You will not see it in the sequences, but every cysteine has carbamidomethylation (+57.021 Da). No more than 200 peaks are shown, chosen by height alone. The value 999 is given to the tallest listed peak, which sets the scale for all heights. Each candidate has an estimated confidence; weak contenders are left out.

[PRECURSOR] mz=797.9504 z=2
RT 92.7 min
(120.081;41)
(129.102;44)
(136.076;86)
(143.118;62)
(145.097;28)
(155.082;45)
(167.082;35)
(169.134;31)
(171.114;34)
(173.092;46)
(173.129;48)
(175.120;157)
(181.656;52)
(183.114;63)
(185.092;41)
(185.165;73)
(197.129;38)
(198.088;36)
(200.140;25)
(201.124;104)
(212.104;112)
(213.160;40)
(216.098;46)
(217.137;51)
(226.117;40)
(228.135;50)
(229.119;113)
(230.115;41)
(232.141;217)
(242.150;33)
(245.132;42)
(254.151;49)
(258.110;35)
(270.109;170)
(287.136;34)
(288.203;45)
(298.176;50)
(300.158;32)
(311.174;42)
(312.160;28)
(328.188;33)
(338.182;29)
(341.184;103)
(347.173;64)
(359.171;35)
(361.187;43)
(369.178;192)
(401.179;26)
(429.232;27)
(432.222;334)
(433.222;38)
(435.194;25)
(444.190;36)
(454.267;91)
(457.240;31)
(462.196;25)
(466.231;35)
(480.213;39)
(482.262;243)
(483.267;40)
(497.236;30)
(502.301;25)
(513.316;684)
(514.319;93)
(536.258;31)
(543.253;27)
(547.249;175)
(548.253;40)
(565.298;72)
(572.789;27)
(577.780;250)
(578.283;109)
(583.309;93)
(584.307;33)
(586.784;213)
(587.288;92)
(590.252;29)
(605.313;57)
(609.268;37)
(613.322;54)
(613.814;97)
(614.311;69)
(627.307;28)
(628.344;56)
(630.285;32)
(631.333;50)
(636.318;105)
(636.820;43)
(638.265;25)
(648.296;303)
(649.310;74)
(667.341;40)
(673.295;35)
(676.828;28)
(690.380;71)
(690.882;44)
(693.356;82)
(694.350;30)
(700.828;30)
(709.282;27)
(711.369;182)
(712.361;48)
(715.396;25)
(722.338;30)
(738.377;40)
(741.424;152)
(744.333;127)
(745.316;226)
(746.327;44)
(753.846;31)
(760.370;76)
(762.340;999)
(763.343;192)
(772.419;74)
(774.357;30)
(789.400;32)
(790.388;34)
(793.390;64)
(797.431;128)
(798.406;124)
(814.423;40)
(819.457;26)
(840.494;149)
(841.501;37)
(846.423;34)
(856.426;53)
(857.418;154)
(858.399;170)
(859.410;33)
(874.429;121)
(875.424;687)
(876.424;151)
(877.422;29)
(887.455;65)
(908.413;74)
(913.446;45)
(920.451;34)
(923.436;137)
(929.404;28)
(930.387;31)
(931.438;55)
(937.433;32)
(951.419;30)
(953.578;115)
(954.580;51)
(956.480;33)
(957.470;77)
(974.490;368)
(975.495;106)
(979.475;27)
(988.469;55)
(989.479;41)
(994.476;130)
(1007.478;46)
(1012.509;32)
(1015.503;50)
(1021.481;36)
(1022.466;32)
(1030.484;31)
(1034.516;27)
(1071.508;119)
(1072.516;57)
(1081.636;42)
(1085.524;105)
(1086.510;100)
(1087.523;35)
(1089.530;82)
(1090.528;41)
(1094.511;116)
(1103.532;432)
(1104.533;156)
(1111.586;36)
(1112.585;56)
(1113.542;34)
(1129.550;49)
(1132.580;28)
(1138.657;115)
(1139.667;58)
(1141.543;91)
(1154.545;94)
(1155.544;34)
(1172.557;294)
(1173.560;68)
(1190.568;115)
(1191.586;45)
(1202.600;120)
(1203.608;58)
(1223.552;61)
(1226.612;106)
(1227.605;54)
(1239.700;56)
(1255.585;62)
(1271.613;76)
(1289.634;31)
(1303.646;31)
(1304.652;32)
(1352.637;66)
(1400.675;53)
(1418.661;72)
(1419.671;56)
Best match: GLANTGQLVLDPGALR
ID confidence: 90%
Mods: none; Elemental formula: C69H119N21O22; Error: +1.5 ppm; Intensity explained: 12%; Source protein: Probable cation-transporting ATPase I (ctpI, P9WPS5); Species: Mycobacterium tuberculosis
Annotated peaks: {"143.12": "a2", "171.11": "b2", "175.12": "y1", "242.15": "b3", "288.20": "y2", "338.18": "b4-H2O", "457.24": "b5", "497.24": "b6-NH3", "513.32": "y5", "514.32": "y5 iso1", "628.34": "y6", "738.38": "b8-NH3", "741.42": "y7", "840.49": "y8", "841.50": "y8 iso1", "953.58": "y9", "954.58": "y9 iso1", "1081.64": "y10", "1138.66": "y11", "1139.67": "y11 iso1", "1239.70": "y12"}

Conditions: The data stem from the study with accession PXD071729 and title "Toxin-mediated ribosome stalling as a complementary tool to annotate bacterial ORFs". Sample origin: Mycobacterium tuberculosis H37Rv. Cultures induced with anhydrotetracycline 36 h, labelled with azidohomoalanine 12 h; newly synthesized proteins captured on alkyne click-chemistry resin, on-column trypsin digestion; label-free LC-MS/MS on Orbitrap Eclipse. Protease used: trypsin. Spectrometer: Orbitrap Eclipse.